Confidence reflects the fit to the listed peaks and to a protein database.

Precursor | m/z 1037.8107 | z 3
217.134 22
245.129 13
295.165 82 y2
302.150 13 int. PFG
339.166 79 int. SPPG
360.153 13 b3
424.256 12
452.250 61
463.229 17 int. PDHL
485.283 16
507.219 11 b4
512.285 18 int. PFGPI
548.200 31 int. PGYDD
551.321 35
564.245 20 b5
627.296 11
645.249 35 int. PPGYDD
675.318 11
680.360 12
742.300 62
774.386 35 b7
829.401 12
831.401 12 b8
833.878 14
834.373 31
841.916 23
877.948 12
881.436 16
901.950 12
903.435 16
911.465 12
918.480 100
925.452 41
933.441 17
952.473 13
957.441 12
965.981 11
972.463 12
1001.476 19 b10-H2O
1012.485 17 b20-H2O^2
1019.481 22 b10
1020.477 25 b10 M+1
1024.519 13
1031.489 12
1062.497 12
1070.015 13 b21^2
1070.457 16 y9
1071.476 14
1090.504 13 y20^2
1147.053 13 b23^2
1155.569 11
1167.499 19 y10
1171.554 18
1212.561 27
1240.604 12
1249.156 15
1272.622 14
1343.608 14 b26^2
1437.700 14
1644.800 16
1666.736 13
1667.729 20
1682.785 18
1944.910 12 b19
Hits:
1. FDPFGPIGTSPPGPN(+0.98)PDHLPPPGYDDMYL (prob. 60%)
2. FDPFGPIGTSPPGPNPDHLPPPGYDDMYL with an M+1 precursor (prob. 15%)
A deamidated peptide is hard to tell from a heavier isotope of the unmodified one.

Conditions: Origin (species): Homo sapiens. Sample conditions: strain: HEK293; material: cell lysate; extract: GFP-Trap affinity pull-down. The proteins had been digested by trypsin. Recorded with HCD fragmentation (instrument: Q Exactive HF-X).